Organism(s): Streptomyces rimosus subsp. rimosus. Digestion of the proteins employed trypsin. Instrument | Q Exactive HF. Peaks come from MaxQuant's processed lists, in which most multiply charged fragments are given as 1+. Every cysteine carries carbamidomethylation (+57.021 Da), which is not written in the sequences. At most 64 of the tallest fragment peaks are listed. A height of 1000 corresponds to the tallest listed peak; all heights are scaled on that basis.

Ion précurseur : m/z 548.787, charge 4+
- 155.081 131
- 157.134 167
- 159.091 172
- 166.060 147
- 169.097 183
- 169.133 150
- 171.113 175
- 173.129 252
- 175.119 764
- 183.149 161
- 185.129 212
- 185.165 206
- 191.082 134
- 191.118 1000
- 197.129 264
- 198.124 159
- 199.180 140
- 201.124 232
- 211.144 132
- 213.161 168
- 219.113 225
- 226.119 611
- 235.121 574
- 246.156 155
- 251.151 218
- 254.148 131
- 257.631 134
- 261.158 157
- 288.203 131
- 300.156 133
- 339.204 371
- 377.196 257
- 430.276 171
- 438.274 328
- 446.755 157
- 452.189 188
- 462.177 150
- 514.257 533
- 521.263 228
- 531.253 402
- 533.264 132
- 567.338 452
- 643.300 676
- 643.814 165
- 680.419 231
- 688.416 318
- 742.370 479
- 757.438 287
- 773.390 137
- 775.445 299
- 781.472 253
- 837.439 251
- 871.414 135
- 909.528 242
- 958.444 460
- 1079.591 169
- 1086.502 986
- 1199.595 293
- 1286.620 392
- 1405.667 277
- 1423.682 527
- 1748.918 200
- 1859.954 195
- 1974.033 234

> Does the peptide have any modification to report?
No modifications to list.

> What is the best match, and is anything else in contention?
AFPQLVIHSLGASEVEHMAR (prob. 99%)

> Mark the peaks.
[(171.11, "int. LG"), (173.13, "int. SL-CO"), (175.12, "y1"), (185.17, "int. LV-CO"), (191.12, "a2"), (198.12, "int. PQ-CO"), (201.12, "int. SL"), (213.16, "int. LV"), (219.11, "b2"), (226.12, "int. PQ"), (246.16, "y2"), (251.15, "int. IH"), (257.63, "y4²⁺"), (339.20, "int. PQL"), (377.20, "y3"), (438.27, "int. PQLV"), (514.26, "y4"), (643.30, "y5"), (643.81, "y12²⁺"), (688.42, "int. PQLVIH"), (742.37, "y6"), (871.41, "y7"), (958.44, "y8"), (1086.50, "y10"), (1199.60, "y11"), (1286.62, "y12"), (1405.67, "y13-H2O"), (1423.68, "y13"), (1748.92, "y16"), (1859.95, "y17-NH3"), (1974.03, "y18")]

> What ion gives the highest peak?
m/z 191.118 = a2; the first 2 residues (AF), charge 1+, minus CO.